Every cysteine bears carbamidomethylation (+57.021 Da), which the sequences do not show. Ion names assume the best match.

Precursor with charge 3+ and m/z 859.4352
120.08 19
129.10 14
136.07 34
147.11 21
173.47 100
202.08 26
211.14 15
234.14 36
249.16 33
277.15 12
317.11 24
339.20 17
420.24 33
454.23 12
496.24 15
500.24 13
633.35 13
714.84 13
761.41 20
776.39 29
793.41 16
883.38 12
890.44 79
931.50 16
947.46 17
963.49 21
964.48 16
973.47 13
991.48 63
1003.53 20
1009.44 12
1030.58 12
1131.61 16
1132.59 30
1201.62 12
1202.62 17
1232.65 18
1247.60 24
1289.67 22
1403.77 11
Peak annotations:
147.11  y1 +K
234.14  y2 +S
420.24  y4 +SV
633.35  y6 +NV
761.41  y7 +Q
1003.53  y9 +LE
1132.59  y10 +E
1247.60  y11 +D
793.41  y14²⁺ +PLQ
500.24  b4
776.39  b6 +YL
890.44  b7 +N
991.48  b8 +T
496.24  b8²⁺
1201.62  b10 +PL
129.10  y1-H2O
973.47  b8-H2O
963.49  a8
211.14  int PL
249.16  int YL-CO
277.15  int YL
339.20  int PLQ
454.23  int PLQD
136.07  Y immonium
1202.62  b10 isotope
Sequence: RLDDYLNTPLQDELEQNVSVSK (99%)
Modifications: none; Chemical formula: C110H178N30O41; Calculated monoisotopic mass: 2575.2766 Da; Precursor error: +2.8 ppm; Explained intensity: 65%; From protein: Chloride intracellular channel protein (ROHU_032303, A0A498LIJ7); Taxon: Labeo rohita; Neutral mass: 2575.284 Da; Order taken from the database: R1-D4, Y5-L6, P9-L10, L14-E15, N17-V18, S19-V20

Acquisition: Organism(s): Labeo rohita. Recorded for this sample: material: intestine tissue; treatment: vehicle (PBS injection); time: 48 hours post infection. Digestion of the proteins employed trypsin. MS instrument: Orbitrap Fusion | fragmentation: HCD.